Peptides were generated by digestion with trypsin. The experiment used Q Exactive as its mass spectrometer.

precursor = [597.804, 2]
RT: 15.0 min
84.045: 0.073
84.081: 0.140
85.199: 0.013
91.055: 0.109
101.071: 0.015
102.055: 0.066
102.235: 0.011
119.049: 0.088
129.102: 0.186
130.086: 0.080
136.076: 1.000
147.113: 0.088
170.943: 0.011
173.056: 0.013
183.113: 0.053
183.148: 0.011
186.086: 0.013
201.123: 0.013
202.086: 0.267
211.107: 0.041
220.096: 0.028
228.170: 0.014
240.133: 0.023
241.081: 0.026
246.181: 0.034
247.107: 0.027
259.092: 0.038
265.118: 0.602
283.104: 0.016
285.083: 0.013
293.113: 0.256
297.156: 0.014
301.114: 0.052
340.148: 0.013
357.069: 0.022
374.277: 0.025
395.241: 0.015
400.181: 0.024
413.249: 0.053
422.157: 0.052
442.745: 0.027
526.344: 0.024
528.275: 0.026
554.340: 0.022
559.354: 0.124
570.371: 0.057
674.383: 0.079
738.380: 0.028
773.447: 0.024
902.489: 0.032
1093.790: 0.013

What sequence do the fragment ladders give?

Precursor at m/z 597.804 and 2+, hence neutral mass 1193.593 Da.

For the y series, read from the C-terminus and start from water plus a proton (19.018):
y1 147.113: +128.095 = K
y2 246.181: +99.068 = V
y3 374.277: +128.096 = K
y5 559.354: +185.077 = a gap, perhaps A + N, or G + Q
y6 674.383: +115.029 = D
y7 773.447: +99.064 = V
y8 902.489: +129.042 = E
Delta (MH+ - last y): 292.11 = a gap, perhaps E + Y

b series | from N-terminus | start H+ (1.007):
b2 293.113: +292.106 = a gap, perhaps E + Y
b3 422.157: +129.044 = E

So far the sequence reads {292.106}EVD{185.077}KVK, with masses in place of the unread parts.

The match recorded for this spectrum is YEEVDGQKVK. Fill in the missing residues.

292.106 Da is YE, whose residues add up to 292.106.
185.077 Da is GQ, whose residues add up to 185.080.
Peptide mass: 1193.593 Da (calculated).

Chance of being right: 0.99
Peak labels: 147.113 y1 | 246.181 y2 | 374.277 y3 | 559.354 y5 | 674.383 y6 | 773.447 y7 | 902.489 y8 | 293.113 b2 | 422.157 b3 | 129.102 y1-H2O | 130.086 y1-NH3 | 228.170 y2-H2O | 442.745 y8-H2O(2+) | 265.118 a2 | 173.056 int. DG | 186.086 int. GQ | 241.081 int. EE-H2O | 259.092 int. EE | 301.114 int. DGQ | 400.181 int. VDGQ | 413.249 int. GQKV | 84.045 imm. E-H2O | 84.081 imm. K-NH3 | 101.071 imm. Q | 102.055 imm. E | 136.076 imm. Y